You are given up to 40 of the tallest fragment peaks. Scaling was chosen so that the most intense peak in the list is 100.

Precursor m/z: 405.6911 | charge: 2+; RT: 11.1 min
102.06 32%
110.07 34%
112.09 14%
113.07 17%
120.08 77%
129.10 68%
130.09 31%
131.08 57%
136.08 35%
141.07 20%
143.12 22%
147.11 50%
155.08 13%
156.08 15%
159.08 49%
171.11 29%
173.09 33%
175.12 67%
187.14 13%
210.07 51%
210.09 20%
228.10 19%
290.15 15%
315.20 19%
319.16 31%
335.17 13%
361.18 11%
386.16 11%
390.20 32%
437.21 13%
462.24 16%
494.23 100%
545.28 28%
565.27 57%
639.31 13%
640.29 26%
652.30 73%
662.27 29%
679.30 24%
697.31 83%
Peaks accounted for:
175.12	y1+
290.15	y2+
437.21	y3+
494.23	y4+
565.27	y5+
652.30	y6+
159.08	b2+
141.07	b2-H2O+
228.10	b3-H2O+
131.08	a2+
112.09	R-NH3 immonium
120.08	F immonium
Peptide call: GTSAGFDR
Confidence: 99%
Mods: none | Chemical formula: C33H51N11O13 | Precursor mass error: +1.1 ppm | Explained intensity: 41% | Backbone bonds with an ion: 6 of 7 | Source protein: Proteasome subunit alpha type (LOC116294897, A0A6P8HSN0) | Position in protein: 4-11 | Neutral mass: 809.368 Da | Order taken from the database: G1-T2

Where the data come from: Organism of origin: Actinia fragacea. The sample: extract: SDT buffer protein extract, trypsin digest. For digestion, trypsin was used. Instrument = Q Exactive HF.